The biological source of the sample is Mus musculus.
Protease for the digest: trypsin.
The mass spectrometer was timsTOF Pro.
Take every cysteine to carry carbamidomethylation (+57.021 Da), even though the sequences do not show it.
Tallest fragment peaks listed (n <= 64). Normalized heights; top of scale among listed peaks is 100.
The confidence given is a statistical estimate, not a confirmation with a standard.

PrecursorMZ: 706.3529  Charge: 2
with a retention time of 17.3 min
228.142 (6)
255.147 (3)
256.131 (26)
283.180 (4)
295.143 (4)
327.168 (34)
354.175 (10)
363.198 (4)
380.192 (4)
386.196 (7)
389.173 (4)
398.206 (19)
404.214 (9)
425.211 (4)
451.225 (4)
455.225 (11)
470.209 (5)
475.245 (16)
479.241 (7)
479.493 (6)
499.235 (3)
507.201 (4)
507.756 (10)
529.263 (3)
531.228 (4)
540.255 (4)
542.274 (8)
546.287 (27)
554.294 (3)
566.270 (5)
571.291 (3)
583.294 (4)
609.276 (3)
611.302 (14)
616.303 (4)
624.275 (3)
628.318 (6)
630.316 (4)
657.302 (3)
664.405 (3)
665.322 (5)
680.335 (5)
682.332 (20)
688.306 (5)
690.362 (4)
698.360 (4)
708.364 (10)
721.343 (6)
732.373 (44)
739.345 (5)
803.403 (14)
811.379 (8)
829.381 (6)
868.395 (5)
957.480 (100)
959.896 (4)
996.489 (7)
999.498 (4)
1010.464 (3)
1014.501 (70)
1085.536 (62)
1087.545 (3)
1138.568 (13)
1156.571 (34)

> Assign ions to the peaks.
404.214 y3; 475.245 y4; 546.287 y5; 732.373 y6; 803.403 y7; 957.480 y9; 479.241 y9++; 1014.501 y10; 507.756 y10++; 1085.536 y11; 1156.571 y12; 256.131 b3; 327.168 b4; 398.206 b5; 455.225 b6; 680.335 b9; 386.196 y3-H2O; 529.263 y5-NH3; 996.489 y10-H2O; 499.235 y10-NH3++; 1138.568 y12-H2O; 380.192 b5-H2O

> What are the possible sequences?
  [Acetyl]-AAAAAGPGAWAAQEK (0.99)

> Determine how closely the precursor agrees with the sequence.
That is an error of +1.5 ppm, since the calculated m/z is 706.3519.

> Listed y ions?
y3, y4, y5, y6, y7, y9, y10, y11 and y12.